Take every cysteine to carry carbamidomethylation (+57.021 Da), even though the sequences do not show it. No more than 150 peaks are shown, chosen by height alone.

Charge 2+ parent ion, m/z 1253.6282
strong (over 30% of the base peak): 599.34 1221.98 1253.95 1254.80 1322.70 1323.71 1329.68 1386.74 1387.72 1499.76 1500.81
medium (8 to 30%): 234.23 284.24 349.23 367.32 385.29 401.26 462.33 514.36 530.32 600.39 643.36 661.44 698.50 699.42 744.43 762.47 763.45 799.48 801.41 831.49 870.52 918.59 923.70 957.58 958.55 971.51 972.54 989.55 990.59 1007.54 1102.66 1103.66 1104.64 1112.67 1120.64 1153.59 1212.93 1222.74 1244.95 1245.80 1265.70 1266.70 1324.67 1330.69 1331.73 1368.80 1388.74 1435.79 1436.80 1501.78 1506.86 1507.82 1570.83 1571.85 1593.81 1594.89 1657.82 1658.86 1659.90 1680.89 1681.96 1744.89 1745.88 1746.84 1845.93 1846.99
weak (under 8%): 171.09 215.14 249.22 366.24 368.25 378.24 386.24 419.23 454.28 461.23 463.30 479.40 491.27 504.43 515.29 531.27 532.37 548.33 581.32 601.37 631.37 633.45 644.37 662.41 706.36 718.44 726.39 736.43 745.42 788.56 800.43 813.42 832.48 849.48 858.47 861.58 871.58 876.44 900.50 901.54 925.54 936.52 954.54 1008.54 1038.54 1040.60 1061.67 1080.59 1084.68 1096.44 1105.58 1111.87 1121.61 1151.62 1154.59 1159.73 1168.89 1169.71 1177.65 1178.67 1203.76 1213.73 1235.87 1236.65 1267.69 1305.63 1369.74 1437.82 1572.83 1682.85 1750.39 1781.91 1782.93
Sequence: GLLTFETSSALGPQM(+15.99)SATVHLDSK
Certainty: 0.99
Other candidates: none in contention
Mods: oxidation on M15; Error: -0.1 ppm; Bond coverage: 19 of 23; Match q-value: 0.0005; Precursor neutral mass: 2505.242 Da
Interpreted peaks:
m/z 234.23: y2
m/z 349.23: y3
m/z 462.33: y4
m/z 599.34: y5
m/z 698.50: y6
m/z 799.48: y7
m/z 870.52: y8
m/z 957.58: y9
m/z 1329.68: y12
m/z 1386.74: y13
m/z 1499.76: y14
m/z 1570.83: y15
m/z 1657.82: y16
m/z 1744.89: y17
m/z 1845.93: y18
m/z 923.70: y18++
m/z 1061.67: y20++
m/z 171.09: b2
m/z 284.24: b3
m/z 385.29: b4
m/z 532.37: b5
m/z 661.44: b6
m/z 762.47: b7
m/z 849.48: b8
m/z 936.52: b9
m/z 1007.54: b10
m/z 1120.64: b11
m/z 1177.65: b12
m/z 581.32: y5-H2O
m/z 367.32: b4-H2O
m/z 514.36: b5-H2O
m/z 643.36: b6-H2O
m/z 744.43: b7-H2O
m/z 831.49: b8-H2O
m/z 918.59: b9-H2O
m/z 989.55: b10-H2O
m/z 1102.66: b11-H2O
m/z 504.43: a5
m/z 633.45: a6
m/z 1244.95: p-H2O++
m/z 386.24: b4 isotope
m/z 463.30: y4 isotope
m/z 600.39: y5 isotope
m/z 662.41: b6 isotope
m/z 699.42: y6 isotope
m/z 800.43: y7 isotope
m/z 958.55: y9 isotope
m/z 990.59: b10-H2O isotope
m/z 1008.54: b10 isotope
m/z 1103.66: b11-H2O isotope
m/z 1121.61: b11 isotope
m/z 1330.69: y12 isotope
m/z 1387.72: y13 isotope
m/z 1500.81: y14 isotope
m/z 1571.85: y15 isotope
m/z 1658.86: y16 isotope
m/z 1745.88: y17 isotope
m/z 1846.99: y18 isotope

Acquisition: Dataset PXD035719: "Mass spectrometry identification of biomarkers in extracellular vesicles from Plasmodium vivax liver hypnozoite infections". The sample: material: plasma extracellular vesicles. Digestion of the proteins employed trypsin. The instrument in this experiment was Orbitrap Fusion Lumos; ions were fragmented by HCD. MS2 resolution: low (0.5 m/z tolerance).